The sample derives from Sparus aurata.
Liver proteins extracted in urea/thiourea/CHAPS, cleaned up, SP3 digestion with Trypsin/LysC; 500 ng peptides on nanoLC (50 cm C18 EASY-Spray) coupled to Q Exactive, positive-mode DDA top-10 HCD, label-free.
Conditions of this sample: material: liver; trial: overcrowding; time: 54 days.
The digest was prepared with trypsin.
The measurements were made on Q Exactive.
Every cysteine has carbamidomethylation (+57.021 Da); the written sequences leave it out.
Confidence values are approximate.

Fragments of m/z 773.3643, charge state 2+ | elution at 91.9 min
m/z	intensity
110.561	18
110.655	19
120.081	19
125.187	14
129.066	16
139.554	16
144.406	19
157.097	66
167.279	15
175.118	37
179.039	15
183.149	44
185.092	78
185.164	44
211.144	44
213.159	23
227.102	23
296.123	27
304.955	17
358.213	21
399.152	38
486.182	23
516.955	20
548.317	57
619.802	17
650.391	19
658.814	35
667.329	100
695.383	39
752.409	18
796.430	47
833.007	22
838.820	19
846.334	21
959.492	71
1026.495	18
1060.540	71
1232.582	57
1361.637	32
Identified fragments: 120.08 (imm. F), 157.10 (a2), 175.12 (y1), 183.15 (int PI-CO), 185.09 (b2), 211.14 (int PI), 227.10 (int PE), 296.12 (b3-H2O), 358.21 (int FPI), 399.15 (int PEGD), 486.18 (b5), 548.32 (y4), 695.38 (y5), 796.43 (y6), 959.49 (y7), 1060.54 (y8), 1232.58 (y10), 1361.64 (y11)
Sequence: SPEGDTYTFPIYR
Match confidence: firm
Could also be: none found
Modified residues: none | Molecular formula: C71H100N16O23 | Calculated monoisotopic mass: 1544.7147 Da | Protein: Arachidonate 12-lipoxygenase, 12R-type-like (LOC115592157, A0A671WZH0) | Protein positions: 93-105 | Organism: Sparus aurata | Neutral mass: 1544.714 Da | Order taken from the database: S1-P2, G4-D5, P10-Y12